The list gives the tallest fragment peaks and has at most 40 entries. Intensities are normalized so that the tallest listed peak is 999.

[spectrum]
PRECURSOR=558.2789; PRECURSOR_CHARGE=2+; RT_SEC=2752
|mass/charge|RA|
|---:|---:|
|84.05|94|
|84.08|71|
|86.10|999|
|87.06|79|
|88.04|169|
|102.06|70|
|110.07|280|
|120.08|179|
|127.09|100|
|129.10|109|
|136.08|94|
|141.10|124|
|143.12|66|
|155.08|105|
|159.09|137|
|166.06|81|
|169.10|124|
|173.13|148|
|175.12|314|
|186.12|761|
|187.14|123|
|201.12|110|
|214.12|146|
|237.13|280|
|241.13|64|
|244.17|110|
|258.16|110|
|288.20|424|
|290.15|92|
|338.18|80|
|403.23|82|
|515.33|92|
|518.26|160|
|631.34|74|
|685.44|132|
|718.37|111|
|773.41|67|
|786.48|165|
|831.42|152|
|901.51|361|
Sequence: PGVDVMNVER (confidence 25%); AEFHLDDIR (confidence 25%)
Another sequence also explains some of the peaks.
Observed mass: 1114.543 Da
Ions assigned for the first candidate: y(1) +R 175.12 | y(3) +VE 403.23 | b(2) +PG 155.08 | a(2) 127.09 | immonium E-H2O 84.05 | immonium N 87.06 | immonium D 88.04 | immonium E 102.06

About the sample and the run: Peptides were produced with trypsin as the protease. Fragment ions were generated by HCD.